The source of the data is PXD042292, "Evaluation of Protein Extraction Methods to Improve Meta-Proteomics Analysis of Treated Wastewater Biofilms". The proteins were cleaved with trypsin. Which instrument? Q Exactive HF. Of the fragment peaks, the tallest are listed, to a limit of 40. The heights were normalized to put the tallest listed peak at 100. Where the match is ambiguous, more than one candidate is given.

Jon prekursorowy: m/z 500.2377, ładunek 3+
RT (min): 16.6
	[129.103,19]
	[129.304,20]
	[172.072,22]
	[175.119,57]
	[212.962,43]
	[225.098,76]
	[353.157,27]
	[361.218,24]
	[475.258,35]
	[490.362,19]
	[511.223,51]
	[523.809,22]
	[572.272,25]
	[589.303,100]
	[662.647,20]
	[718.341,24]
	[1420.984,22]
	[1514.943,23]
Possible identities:
* SHQTGVNGENNSVR, probability 0.99
Elemental formula: C58H95N23O24; Calculated monoisotopic mass: 1497.6920 Da; Share of listed intensity explained: 70%; Bonds covered: 8 of 13; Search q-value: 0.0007; Taxon: Escherichia coli; Observed mass: 1497.691 Da; Order taken from the database: S1-H2, T4-G5, V6-G8, S12-V13
Matched peaks: 589.303: y5, 225.098: b2, 175.119: y1, 511.223: b5, 475.258: y4, 353.157: b3, 572.272: y5-NH3, 718.341: y6, 361.218: y3, 172.072: int NG